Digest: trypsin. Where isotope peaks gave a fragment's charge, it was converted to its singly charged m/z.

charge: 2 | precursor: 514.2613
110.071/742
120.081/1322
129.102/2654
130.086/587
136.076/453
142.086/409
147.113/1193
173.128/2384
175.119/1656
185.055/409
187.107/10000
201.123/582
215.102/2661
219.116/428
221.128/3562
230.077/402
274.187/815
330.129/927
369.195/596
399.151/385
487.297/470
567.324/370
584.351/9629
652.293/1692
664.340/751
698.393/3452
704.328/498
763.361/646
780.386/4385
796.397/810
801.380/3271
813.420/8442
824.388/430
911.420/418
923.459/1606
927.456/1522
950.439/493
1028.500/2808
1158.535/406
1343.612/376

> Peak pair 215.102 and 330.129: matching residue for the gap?
The residue matching the gap of 115.027 is aspartate (D), residue mass 115.027.

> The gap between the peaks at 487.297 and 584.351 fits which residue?
The interval measures 97.054 and matches proline (P), residue mass 97.053.

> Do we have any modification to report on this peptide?
None.

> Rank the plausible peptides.
DVDNPNVVR (0.99)

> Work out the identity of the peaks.
187.107 = a2, 584.351 = y5, 813.420 = y7, 698.393 = y6, 215.102 = b2, 175.119 = y1, 330.129 = b3, 274.187 = y2, 796.397 = y7-NH3, 487.297 = y4, 230.077 = int. DN, 567.324 = y5-NH3

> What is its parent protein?
mitogen-activated protein kinase kinase (LOC104211438, A0A1U7UX84, Nicotiana sylvestris), residues 77 to 85 (other genes whose proteins hold it: 4).

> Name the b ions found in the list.
b2 and b3.

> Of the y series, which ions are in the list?
y1, y2, y4, y5, y6 and y7.

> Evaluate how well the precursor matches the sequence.
The calculated m/z is 514.2620, so the error is -1.3 ppm.